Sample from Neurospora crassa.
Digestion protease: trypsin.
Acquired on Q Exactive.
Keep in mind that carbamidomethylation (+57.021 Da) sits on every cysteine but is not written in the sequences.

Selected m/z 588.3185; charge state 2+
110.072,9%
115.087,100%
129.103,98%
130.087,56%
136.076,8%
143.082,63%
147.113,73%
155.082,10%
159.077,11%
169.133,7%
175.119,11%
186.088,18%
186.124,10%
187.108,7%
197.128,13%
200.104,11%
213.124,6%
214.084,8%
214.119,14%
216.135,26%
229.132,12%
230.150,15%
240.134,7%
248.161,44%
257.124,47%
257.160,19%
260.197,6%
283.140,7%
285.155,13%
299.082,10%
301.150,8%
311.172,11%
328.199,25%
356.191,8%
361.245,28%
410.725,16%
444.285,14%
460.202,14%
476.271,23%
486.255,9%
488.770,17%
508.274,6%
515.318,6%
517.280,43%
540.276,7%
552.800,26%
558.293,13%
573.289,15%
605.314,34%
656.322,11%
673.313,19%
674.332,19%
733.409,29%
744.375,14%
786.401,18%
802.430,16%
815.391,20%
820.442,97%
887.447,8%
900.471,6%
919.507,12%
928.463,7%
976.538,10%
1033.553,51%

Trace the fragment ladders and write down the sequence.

The precursor at m/z 588.3185 with charge 2+ has a neutral mass of 1174.622 Da.

For the y series, read from the C-terminus and start from water plus a proton (19.018):
y1 147.113: +128.095 = K
y2 248.161: +101.048 = T
y3 361.245: +113.084 = L/I
y4 476.271: +115.026 = D
y5 605.314: +129.043 = E
y6 733.409: +128.095 = K
y7 820.442: +87.033 = S
y8 919.507: +99.065 = V
y9 976.538: +57.031 = G
y10 1033.553: +57.015 = G
How far from the last y ion to MH+? 142.08 = perhaps A + A

Stepping through the b ions from the N-terminus, beginning from a proton (1.007):
b2 143.082: +142.075 = perhaps A + A
b3 200.104: +57.022 = G
b4 257.124: +57.020 = G
b5 356.191: +99.067 = V
b 815.391: +459.200 = a gap, not read here
How far from the last b ion to MH+ minus water? 342.23 = a gap, not read here

These steps get as far as <gap 142.075>GGVSKEDLTK, leaving the gaps open. Read L as L or I.

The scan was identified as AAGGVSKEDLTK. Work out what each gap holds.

142.075 Da is AA, whose residues add up to 142.074.
Peptide mass: 1174.619 Da (calculated).

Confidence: 99%
Annotation: 115.087 -> a2 | 129.103 -> y1-H2O | 820.442 -> y7 | 147.113 -> y1 | 143.082 -> b2 | 130.087 -> y1-NH3 | 1033.553 -> y10 | 257.124 -> b4 | 248.161 -> y2 | 517.280 -> y10(2+) | 605.314 -> y5 | 733.409 -> y6 | 361.245 -> y3 | 552.800 -> y11(2+) | 216.135 -> int(SK) | 328.199 -> a5 | 476.271 -> y4 | 815.391 -> b9 | 186.088 -> int(AGG) | 488.770 -> y9(2+) | 802.430 -> y7-H2O | 410.725 -> y7(2+) | 230.150 -> y2-H2O | 460.202 -> int(SKED) | 214.119 -> int(GGV) | 285.155 -> int(AGGV) | 919.507 -> y8 | 229.132 -> a4 | 200.104 -> b3 | 976.538 -> y9 | 486.255 -> int(KEDL) | 301.150 -> int(GGVS) | 356.191 -> b5 | 187.108 -> int(VS) | 508.274 -> y10-H2O(2+)